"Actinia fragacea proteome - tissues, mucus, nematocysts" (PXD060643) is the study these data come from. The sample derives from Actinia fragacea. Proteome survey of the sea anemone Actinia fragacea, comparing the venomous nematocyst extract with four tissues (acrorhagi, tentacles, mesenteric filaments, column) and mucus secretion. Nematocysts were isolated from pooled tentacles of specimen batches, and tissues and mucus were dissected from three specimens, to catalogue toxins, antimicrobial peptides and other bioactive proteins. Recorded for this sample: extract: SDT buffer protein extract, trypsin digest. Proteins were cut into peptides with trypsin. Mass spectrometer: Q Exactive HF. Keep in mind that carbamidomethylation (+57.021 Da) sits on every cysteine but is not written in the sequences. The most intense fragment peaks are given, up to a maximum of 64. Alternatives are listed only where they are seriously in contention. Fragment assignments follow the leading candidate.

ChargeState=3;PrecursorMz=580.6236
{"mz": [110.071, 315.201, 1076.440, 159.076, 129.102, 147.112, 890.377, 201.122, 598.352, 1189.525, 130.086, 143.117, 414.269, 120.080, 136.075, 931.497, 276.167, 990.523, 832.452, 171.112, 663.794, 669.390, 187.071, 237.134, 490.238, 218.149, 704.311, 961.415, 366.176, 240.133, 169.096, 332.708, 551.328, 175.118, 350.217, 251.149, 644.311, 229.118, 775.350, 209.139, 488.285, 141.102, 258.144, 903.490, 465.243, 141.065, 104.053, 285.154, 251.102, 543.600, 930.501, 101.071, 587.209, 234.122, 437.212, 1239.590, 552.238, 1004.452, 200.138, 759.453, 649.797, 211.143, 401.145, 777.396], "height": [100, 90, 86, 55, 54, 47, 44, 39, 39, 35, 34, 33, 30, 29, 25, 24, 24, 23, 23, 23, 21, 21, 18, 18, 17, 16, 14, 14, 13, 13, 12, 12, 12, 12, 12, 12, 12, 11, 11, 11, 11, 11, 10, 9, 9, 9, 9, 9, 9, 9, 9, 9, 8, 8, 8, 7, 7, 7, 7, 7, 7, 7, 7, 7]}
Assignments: 147.112 = y1, 218.149 = y2, 315.201 = y3, 414.269 = y4, 551.328 = y5, 276.167 = y5++, 332.708 = y6++, 777.396 = y14++, 187.071 = b2, 490.238 = b4, 644.311 = b6, 775.350 = b7, 890.377 = b8, 961.415 = b9, 1076.440 = b10, 1189.525 = b11, 663.794 = b12++, 129.102 = y1-H2O, 130.086 = y1-NH3, 200.138 = y2-H2O, 201.122 = y2-NH3, 159.076 = a2, 141.102 = int. PA-CO, 169.096 = int. PA, 209.139 = int. HV-CO, 229.118 = int. DI, 237.134 = int. HV, 251.149 = int. IH, 350.217 = int. IHV, 366.176 = int. DIH, 401.145 = int. PGMD, 437.212 = int. ADIH, 465.243 = int. DIHV, 587.209 = int. PGMDAD, 104.053 = immonium M, 110.071 = immonium H, 120.080 = immonium F
Rank 1: DAFRPGMDADIHVPAK
Certainty: 0.99
PTMs: none | Molecular formula: C76H118N22O23S | Intensity explained: 71% | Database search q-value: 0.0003 | Protein: Carboxypeptidase B-like (LOC116293333, A0A6P8HLJ0) | Neutral mass: 1738.849 Da | Order not shown by the fragments: D1-A2, F3-R4, P5-G6